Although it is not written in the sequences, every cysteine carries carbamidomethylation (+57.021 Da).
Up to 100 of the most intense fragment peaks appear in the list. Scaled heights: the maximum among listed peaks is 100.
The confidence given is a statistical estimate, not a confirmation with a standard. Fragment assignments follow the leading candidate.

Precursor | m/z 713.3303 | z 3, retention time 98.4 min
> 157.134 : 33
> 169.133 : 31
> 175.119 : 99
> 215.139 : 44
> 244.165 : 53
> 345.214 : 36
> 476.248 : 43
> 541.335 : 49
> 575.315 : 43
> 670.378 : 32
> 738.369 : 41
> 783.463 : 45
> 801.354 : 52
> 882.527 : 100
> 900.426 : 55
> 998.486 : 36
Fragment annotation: y1 +R = 175.119 | y4 +VSD = 476.248 | y5 +V = 575.315 | y6 +Y = 738.369 | y8 +PY = 998.486
Putative IDs: {"YSIDIDNGFDPYYVVSDR": "90%"}
Modified residues: none; Chemical formula: C97H136N22O33; Theoretical neutral mass: 2136.9640 Da; Precursor mass error: +2.4 ppm; Matched intensity: 33%; Stretches of unproven order: Y1-D10, P11-Y12, V15-D17
Probably co-isolated: KGDNAPM(+15.99)AVIELVLEPVTPK, 3+, precursor 713.06. Ions: y2 = 244.165 | y3 = 345.214 | y5 = 541.335 | y6 = 670.378 | y7 = 783.463 | b8 = 801.354 | y8 = 882.527 | b9 = 900.426

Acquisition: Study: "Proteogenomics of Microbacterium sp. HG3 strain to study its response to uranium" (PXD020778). Biological source: Microbacterium sp. The sample: strain: HG3. The sample was digested using trypsin. What were the spectra measured on? Q Exactive HF.